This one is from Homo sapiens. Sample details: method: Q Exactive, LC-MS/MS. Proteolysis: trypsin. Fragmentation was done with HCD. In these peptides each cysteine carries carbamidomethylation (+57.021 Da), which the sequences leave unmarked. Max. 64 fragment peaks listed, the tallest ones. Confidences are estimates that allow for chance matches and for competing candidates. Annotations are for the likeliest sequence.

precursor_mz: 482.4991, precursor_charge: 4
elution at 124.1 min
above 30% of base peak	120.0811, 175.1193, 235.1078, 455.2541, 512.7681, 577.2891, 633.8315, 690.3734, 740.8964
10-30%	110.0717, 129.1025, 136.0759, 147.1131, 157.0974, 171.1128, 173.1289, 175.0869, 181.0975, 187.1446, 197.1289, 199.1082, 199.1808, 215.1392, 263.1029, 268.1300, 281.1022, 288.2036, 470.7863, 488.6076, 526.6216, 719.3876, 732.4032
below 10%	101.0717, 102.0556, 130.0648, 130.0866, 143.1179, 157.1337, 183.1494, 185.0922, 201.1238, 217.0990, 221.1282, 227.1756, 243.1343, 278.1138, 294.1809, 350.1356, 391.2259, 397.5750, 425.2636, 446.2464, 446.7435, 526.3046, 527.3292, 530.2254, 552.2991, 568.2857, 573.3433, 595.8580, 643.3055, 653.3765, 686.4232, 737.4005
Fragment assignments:
y(10)++	633.83
a(2)	235.11
y(9)++	577.29
immonium F	120.08
y(7)++	455.25
y(11)++	690.37
y(12)++	740.90
y(1)	175.12
y(8)++	512.77
internal-II-CO	199.18
b(2)	263.10
internal-SP-CO	157.10
internal-TI	215.14
internal-PT-CO	171.11
internal-PT	199.11
internal-PT-H2O	181.10
internal-TI-CO	187.14
internal-TI-H2O	197.13
y(2)	288.20
y(13)+++	526.62
immonium H	110.07
b(3)	350.14
immonium E	102.06
y(9)-H2O++	568.29
internal-SP	185.09
y(3)	425.26
internal-II	227.18
internal-IE	243.13
y(7)-NH3++	446.74
y(7)-H2O++	446.25
immonium Q	101.07
b(5)-H2O	530.23
y(6)++	391.23
b(6)-H2O	643.31
ID: DFSPTIIEDQAREHIR (confidence 0.99)
Elemental formula: C83H131N25O28; Calculated mass: 1925.9595 Da; Precursor mass error: +4.0 ppm; Matched intensity: 73%; Source protein: Terminal uridylyltransferase 7 (TUT7, Q5VYS8); Residues the ladder does not order: D1-F2, A11-E13